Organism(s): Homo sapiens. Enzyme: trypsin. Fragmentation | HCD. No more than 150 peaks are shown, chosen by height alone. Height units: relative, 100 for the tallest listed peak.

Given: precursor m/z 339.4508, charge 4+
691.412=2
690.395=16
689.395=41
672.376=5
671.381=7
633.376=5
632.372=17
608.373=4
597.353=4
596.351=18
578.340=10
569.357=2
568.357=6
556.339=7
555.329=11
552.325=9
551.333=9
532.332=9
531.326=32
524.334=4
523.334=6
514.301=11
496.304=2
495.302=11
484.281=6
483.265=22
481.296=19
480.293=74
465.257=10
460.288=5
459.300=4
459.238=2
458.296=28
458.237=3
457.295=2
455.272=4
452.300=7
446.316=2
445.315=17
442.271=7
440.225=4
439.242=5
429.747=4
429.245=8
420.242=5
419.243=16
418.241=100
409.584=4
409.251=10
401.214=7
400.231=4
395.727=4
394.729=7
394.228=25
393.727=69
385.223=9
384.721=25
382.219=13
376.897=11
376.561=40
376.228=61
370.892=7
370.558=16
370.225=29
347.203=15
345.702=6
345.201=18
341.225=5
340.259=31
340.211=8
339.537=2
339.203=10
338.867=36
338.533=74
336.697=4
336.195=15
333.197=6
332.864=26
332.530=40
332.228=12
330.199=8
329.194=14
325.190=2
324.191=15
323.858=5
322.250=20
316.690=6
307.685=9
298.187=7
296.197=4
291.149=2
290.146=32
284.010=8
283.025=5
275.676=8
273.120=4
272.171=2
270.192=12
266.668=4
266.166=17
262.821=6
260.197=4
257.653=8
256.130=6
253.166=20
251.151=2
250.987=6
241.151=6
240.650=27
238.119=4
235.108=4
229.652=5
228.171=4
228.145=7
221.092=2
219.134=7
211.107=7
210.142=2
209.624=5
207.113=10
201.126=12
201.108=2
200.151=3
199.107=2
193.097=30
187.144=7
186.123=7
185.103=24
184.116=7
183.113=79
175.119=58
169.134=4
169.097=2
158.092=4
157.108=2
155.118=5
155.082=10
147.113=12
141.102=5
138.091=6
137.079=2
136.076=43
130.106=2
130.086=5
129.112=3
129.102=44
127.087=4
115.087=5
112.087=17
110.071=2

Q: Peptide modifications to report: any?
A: Nope.

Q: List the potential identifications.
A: EVLRAPGTIKDR - 99%

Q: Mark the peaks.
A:
112.087: R-NH3 immonium
127.087: int(PG-CO)
129.112: R immonium
141.102: int(AP-CO)
155.082: int(PG)
157.108: y1-H2O
158.092: y1-NH3
169.097: int(AP)
175.119: y1
200.151: int(RA-CO)
201.108: y3-NH3 2+
201.126: a2
209.624: y3 2+
211.107: b2-H2O
228.145: int(RA)
238.119: int(PGT-H2O)
240.650: b4-H2O 2+
241.151: b4-H2O 2+ iso1
256.130: int(PGT)
257.653: y4-NH3 2+
262.821: y7 3+
266.166: y4 2+
266.668: y4 2+ iso1
270.192: int(LR)
273.120: y2-NH3
290.146: y2
291.149: y2 iso1
307.685: y5-H2O 2+
316.690: y5 2+
324.191: b3-H2O
325.190: b6-NH3 2+
336.195: y6-H2O 2+
336.697: y6-H2O 2+ iso1
345.201: y6 2+
345.702: y6 2+ iso1
376.228: y10 3+
376.561: y10 3+ iso1
376.897: y10 3+ iso2
382.219: int(RAPG)
384.721: y7-H2O 2+
385.223: y7-H2O 2+ iso1
393.727: y7 2+
394.228: y7 2+ iso1
394.729: y7 2+ iso2
400.231: y3-H2O
401.214: y3-NH3
409.251: y11 3+
409.584: y11 3+ iso1
418.241: y3
419.243: y3 iso1
429.245: y8 2+
429.747: y8 2+ iso1
480.293: b4-H2O
481.296: b4-H2O iso1
514.301: y4-NH3
531.326: y4
532.332: y4 iso1
551.333: b5-H2O
555.329: y10-NH3 2+
632.372: y5
633.376: y5 iso1
671.381: y6-H2O
689.395: y6
690.395: y6 iso1

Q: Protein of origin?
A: Epidermal growth factor-like protein 6 (EGFL6, Q8IUX8), residues 268 to 279.

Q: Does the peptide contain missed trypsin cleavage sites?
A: 2, on the C-terminal side of R4 and K10.